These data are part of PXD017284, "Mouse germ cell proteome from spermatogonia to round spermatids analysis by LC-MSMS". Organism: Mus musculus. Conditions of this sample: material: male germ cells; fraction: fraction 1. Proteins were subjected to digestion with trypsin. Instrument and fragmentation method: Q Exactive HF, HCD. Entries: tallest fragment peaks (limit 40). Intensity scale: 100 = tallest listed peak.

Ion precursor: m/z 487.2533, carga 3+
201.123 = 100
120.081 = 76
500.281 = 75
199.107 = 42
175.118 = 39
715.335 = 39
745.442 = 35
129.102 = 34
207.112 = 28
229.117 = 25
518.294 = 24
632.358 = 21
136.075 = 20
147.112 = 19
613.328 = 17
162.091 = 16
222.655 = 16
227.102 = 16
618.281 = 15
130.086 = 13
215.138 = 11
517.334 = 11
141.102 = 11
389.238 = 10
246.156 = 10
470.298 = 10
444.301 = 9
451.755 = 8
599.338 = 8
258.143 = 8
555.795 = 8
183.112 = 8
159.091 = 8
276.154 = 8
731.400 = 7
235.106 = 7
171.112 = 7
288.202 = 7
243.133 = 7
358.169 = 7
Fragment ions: y1 175.12 | y3 444.30 | y3^2 222.66 | y7^2 451.76 | y8^2 500.28 | y10^2 613.33 | b2 235.11 | y9-H2O^2 555.80 | a2 207.11 | imm F 120.08
Assignment: FSPEPTLEDIRR (prob. 0.90)
Formula: C64H102N18O21; Monoisotopic mass: 1458.7467 Da; Precursor error: -5.9 ppm; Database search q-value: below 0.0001
Apparently also in the isolation window: DLLDKLEK/2 at m/z 487.28, with y1 147.11 | b2 229.12 | y2 276.15 | y3 389.24 | y4 517.33 | y5 632.36 | y6 745.44